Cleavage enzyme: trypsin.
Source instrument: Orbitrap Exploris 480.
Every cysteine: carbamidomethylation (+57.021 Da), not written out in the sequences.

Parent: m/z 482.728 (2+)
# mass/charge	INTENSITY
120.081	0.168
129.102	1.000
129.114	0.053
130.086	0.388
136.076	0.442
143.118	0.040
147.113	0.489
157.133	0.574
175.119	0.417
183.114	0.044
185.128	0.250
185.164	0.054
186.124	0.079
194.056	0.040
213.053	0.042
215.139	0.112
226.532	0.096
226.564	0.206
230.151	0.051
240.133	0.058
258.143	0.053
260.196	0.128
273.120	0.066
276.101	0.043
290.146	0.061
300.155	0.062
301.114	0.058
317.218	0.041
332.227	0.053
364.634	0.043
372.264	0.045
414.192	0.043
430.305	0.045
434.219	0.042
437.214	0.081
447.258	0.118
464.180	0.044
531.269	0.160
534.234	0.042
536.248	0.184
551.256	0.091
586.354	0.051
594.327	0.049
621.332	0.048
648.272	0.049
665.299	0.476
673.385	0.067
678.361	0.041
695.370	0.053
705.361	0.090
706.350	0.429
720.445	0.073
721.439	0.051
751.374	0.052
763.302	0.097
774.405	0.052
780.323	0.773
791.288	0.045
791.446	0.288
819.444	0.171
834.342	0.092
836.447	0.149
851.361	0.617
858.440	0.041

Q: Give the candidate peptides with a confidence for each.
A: LADNNFDR
Confidence: 0.99

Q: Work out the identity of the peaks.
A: [(120.081, "Imm-F"), (129.114, "Imm-R"), (157.133, "a2"), (175.119, "y1"), (185.128, "b2"), (273.120, "y2-NH3"), (290.146, "y2"), (300.155, "b3"), (301.114, "internal ADN"), (437.214, "y3"), (534.234, "y4-NH3"), (551.256, "y4"), (648.272, "y5-NH3"), (665.299, "y5"), (763.302, "y6-NH3"), (780.323, "y6"), (834.342, "y7-NH3"), (851.361, "y7")]

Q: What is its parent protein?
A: Diguanylate cyclase (CBS1_03215, A0ABX5QQU9), residues 588 to 595.

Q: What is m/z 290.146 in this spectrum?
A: It is y2 at m/z 290.146: the last 2 residues (DR), charge 1+.